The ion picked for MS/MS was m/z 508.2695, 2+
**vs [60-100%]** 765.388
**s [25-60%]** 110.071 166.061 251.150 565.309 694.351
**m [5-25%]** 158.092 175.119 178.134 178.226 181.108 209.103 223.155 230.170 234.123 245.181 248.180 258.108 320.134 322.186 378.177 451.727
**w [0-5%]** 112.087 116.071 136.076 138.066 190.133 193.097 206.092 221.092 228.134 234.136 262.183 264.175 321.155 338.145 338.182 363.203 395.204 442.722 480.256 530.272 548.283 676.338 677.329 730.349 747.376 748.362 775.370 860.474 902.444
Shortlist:
  IHSIGDAFR: 98%
PTMs: none
Calculated monoisotopic mass: 1014.5247 Da
Precursor error: -0.2 ppm
Bonds covered: 5 of 8
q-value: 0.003
From protein: Leucine rich repeat containing 36 (Lrrc36, A0A8I6A5K1)
Species: Rattus norvegicus
Order not fixed by the main ion series: I4-A7
Peak identities: 175.119 is y1, 322.186 is y2, 765.388 is y7, 902.444 is y8, 451.727 is y8(2+), 251.150 is b2, 338.182 is b3, 694.351 is b7, 158.092 is y1-NH3, 747.376 is y7-H2O, 748.362 is y7-NH3, 442.722 is y8-H2O(2+), 676.338 is b7-H2O, 223.155 is a2, 395.204 is HSIG internal, 110.071 is immonium H, 112.087 is immonium R-NH3

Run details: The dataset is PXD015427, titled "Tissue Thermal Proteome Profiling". Sample source (organism): Rattus norvegicus. Protein cleavage by trypsin. The peptide ions were fragmented by HCD; the mass spectrometer was Q Exactive.